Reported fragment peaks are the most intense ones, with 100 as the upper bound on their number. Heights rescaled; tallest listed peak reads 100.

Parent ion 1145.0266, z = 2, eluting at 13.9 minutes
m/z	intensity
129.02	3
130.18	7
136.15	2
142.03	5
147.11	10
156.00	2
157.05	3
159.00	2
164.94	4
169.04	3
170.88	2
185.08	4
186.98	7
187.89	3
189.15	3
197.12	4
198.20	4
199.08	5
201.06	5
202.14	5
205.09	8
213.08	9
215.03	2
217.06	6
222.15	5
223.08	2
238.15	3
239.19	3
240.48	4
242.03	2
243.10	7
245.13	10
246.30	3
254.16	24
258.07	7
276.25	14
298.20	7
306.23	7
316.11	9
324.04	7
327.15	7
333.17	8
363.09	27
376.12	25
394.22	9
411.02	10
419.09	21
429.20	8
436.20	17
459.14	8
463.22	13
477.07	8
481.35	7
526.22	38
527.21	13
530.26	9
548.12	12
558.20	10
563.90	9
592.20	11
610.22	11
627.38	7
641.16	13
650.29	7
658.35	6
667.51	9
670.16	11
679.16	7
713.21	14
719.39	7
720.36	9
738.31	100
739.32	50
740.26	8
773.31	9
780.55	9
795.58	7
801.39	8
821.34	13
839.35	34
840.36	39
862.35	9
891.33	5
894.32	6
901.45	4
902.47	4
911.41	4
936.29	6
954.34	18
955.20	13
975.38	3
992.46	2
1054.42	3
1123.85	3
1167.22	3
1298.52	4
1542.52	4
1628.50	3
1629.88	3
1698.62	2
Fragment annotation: 147.11 y1 +K; 276.25 y2 +E; 363.09 y3 +S; 526.22 y4 +Y; 641.16 y5 +D; 738.31 y6 +P; 839.35 y7 +T; 954.34 y8 +D; 215.03 b2 +LT; 992.46 b9; 129.02 y1-H2O; 258.07 y2-H2O; 720.36 y6-H2O; 821.34 y7-H2O; 936.29 y8-H2O; 197.12 b2-H2O; 254.16 b3-H2O; 627.38 b6-H2O; 975.38 b9-NH3; 136.15 Y immonium; 527.21 y4 13C; 739.32 y6 13C; 955.20 y8 13C
First choice: LTGMQNSLM[+15.9949]MLVDTPDYSEK - 0.70; LTGM[+15.9949]QNSLMMLVDTPDYSEK - 0.25
The doubt is over which residue is modified.

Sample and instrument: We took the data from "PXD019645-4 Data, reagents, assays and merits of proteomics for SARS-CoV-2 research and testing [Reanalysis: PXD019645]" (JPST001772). Cell lysates digested, fractionated, analysed by LC-MS/MS on an Orbitrap Fusion Lumos. Digest: trypsin. Mass spectrometer: Orbitrap Fusion Lumos. Expect fragment mass errors of up to 0.5 m/z.